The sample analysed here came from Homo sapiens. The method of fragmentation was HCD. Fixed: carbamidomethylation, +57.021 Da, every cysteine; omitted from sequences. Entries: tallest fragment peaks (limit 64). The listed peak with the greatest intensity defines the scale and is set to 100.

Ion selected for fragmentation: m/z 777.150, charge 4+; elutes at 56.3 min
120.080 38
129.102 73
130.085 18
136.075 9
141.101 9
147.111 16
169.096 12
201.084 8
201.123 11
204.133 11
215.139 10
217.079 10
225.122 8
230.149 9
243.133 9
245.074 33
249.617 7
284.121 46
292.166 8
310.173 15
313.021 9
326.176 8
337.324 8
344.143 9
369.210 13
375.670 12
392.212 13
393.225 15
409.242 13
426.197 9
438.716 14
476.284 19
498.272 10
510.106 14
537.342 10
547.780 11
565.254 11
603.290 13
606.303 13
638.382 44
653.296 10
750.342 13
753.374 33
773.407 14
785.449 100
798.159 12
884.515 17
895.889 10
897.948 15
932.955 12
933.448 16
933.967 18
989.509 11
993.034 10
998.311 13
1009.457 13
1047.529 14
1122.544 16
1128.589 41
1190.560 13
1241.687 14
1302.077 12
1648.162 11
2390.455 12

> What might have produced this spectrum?
PADLTHDTTGLTAKELEALDEVFTKVYK
Assignment confidence: secure
Close rivals: none close

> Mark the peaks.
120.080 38 Imm-F
129.102 73 y1-H2O
130.085 18 y1-NH3
136.075 9 Imm-Y
141.101 9 a2
147.111 16 y1
169.096 12 b2
201.084 8 int. EA
201.123 11 unassigned
204.133 11 unassigned
215.139 10 int. LT
217.079 10 int. DT
225.122 8 int. EL-H2O
230.149 9 int. TK
243.133 9 int. EL
245.074 33 int. DE
249.617 7 unassigned
284.121 46 b3
292.166 8 unassigned
310.173 15 y2
313.021 9 unassigned
326.176 8 unassigned
337.324 8 unassigned
344.143 9 int. DEV
369.210 13 unassigned
375.670 12 b7++
392.212 13 y3-NH3
393.225 15 y6++
409.242 13 y3
426.197 9 b8++
438.716 14 unassigned
476.284 19 int. VFTK
498.272 10 y8-H2O++
510.106 14 unassigned
537.342 10 y4
547.780 11 unassigned
565.254 11 unassigned
603.290 13 b12-H2O++
606.303 13 unassigned
638.382 44 y5
653.296 10 unassigned
750.342 13 b7
753.374 33 unassigned
773.407 14 unassigned
785.449 100 y6
798.159 12 unassigned
884.515 17 y7
895.889 10 unassigned
897.948 15 unassigned
932.955 12 b18++
933.448 16 unassigned
933.967 18 unassigned
989.509 11 b19++
993.034 10 unassigned
998.311 13 unassigned
1009.457 13 b10
1047.529 14 unassigned
1122.544 16 b11
1128.589 41 y9
1190.560 13 unassigned
1241.687 14 y10
1302.077 12 unassigned
1648.162 11 unassigned
2390.455 12 unassigned